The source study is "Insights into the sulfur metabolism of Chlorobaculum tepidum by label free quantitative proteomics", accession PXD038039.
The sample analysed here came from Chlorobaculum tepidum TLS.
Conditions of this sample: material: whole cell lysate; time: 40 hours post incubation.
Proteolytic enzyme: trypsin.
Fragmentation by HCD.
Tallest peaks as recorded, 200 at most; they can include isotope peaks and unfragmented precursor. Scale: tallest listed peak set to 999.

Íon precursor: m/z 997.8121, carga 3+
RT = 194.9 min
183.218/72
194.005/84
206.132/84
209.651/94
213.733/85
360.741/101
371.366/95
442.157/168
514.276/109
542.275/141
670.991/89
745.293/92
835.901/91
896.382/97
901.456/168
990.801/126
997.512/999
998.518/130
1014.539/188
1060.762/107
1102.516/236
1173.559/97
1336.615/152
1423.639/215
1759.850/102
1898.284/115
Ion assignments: internal PDND 442.157; a5 514.276; b5 542.275; b8 901.456; b9 1014.539; y9 1102.516; y10 1173.559; y11 1336.615; y12 1423.639
ID: HSLGFPYVLPDNDLSYAGNFLSMMFR
Reliability: highly likely
PTMs: none | Chemical formula: C138H199N33O38S2 | Calculated mass: 2990.4095 Da | Precursor mass error: +1.7 ppm | Cleavages seen: 7 of 25 | Organism: Chlorobaculum tepidum | Observed mass: 2990.414 Da | Order not fixed by the main ion series: H1-F5, P6-V8, P10-L14, G18-R26